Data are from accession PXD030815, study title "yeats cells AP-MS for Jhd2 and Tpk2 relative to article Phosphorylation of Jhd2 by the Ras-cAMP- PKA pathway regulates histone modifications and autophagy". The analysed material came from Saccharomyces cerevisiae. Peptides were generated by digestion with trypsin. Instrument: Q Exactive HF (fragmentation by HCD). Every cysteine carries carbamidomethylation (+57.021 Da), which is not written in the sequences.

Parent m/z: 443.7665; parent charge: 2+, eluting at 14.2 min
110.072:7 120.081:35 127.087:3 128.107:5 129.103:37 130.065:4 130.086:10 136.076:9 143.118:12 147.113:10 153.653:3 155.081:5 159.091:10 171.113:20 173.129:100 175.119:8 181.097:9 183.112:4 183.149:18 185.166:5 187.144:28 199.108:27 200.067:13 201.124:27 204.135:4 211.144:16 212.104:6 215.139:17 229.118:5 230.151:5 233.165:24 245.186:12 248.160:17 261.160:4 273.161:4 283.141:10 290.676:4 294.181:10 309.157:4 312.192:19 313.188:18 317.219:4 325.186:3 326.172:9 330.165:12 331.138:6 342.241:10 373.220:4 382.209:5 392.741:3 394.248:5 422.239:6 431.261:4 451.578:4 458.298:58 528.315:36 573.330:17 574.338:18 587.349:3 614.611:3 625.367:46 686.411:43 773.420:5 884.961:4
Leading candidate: TVLDPITK
Conf.: very high, 99%
Modifications: none; Formula: C40H71N9O13; Theoretical neutral mass: 885.5171 Da; Mass error: +1.5 ppm; Bond coverage: 5 of 7; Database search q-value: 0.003; Protein: Reduced viability upon starvation protein 161 (RVS161, P25343); Residues: 115-122; Species: Saccharomyces cerevisiae; Measured neutral mass: 885.518 Da; Specificity: one end was not made by the enzyme
Annotated peaks:
- 129.103: y1-H2O
- 130.086: y1-NH3
- 147.113: y1
- 173.129: a2
- 183.112: b2-H2O
- 201.124: b2
- 230.151: y2-H2O
- 248.160: y2
- 294.181: PIT-H2O internal
- 312.192: PIT internal
- 326.172: LDP internal
- 458.298: y4
- 573.330: y5
- 686.411: y6